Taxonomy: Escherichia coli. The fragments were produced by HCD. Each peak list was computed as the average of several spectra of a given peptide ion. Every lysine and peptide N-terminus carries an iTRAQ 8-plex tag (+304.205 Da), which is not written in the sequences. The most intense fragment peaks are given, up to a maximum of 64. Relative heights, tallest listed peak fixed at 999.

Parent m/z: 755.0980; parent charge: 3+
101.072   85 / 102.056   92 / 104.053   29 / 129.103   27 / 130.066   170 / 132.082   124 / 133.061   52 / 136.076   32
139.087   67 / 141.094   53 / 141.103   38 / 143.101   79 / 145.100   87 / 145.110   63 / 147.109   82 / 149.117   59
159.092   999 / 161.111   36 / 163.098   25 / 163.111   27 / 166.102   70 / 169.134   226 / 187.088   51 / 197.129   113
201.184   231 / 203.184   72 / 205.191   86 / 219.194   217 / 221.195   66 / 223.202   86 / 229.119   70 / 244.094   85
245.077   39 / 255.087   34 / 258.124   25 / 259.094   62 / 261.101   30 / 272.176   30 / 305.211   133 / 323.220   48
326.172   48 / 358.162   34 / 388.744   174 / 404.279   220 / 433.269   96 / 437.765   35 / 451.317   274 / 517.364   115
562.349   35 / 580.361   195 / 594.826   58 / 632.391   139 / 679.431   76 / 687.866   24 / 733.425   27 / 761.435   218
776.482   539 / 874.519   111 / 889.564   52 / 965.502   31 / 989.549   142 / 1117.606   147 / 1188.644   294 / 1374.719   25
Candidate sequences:
#1 VLDELDQAWLPVEK [99%]
Modified residues: only the fixed ones
Formula: C90[13C]14H167N23[15N]2O30
Monoisotopic mass: 2262.2721 Da
Explained intensity: 66%
Bonds covered: 13 of 13
Source protein: 2,3-bisphosphoglycerate-dependent phosphoglycerate mutase (gpmA, P62707)
Residues: 70-83
Stretches of unproven order: none
Explained peaks: 451.32 -> y1; 580.36 -> y2; 679.43 -> y3; 776.48 -> y4; 388.74 -> y4(2+); 889.56 -> y5; 404.28 -> b1; 517.36 -> b2; 632.39 -> b3; 761.44 -> b4; 874.52 -> b5; 989.55 -> b6; 1117.61 -> b7; 1188.64 -> b8; 1374.72 -> b9; 562.35 -> y2-H2O; 169.13 -> int. PV-CO; 197.13 -> int. PV; 229.12 -> int. LD; 244.09 -> int. DQ; 245.08 -> int. DE; 258.12 -> int. AW; 326.17 -> int. PVE; 358.16 -> int. LDE; 101.07 -> immonium Q; 102.06 -> immonium E; 159.09 -> immonium W; 305.21 -> cleaved tag